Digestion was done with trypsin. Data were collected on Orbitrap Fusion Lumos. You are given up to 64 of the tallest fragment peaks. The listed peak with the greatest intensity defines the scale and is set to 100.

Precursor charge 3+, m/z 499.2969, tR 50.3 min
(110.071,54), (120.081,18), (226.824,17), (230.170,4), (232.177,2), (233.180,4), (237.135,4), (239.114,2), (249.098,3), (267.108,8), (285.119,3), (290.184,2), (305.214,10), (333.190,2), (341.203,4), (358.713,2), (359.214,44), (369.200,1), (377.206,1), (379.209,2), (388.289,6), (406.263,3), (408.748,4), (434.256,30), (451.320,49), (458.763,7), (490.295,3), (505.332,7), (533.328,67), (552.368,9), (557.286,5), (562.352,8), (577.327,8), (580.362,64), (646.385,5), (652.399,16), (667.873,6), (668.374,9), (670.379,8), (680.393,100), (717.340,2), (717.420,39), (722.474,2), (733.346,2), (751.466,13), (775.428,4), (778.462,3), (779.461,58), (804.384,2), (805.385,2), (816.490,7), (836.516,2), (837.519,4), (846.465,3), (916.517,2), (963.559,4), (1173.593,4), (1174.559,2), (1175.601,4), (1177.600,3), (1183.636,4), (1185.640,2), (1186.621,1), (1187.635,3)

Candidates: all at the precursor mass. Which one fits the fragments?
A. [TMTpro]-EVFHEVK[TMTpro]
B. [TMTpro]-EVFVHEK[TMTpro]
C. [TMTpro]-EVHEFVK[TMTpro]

B
In terms of matched b and y ions, the counts are 7 for A, 13 for B and 5 for C.

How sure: 99%
Peak assignments: 451.320 = y1 +K[TMTpro] | 580.362 = y2 +E | 717.420 = y3 +H | 359.214 = y3++ | 816.490 = y4 +V | 408.748 = y4++ | 963.559 = y5 +F | 434.256 = b1 +[TMTpro]-E | 533.328 = b2 +V | 680.393 = b3 +F | 779.461 = b4 +V | 916.517 = b5 +H | 458.763 = b5++ | 562.352 = y2-H2O | 406.263 = a1 | 505.332 = a2 | 652.399 = a3 | 751.466 = a4 | 237.135 = internal VH | 239.114 = internal HE-CO | 249.098 = internal HE-H2O | 267.108 = internal HE | 110.071 = imm H | 120.081 = imm F | 305.214 = cleaved tag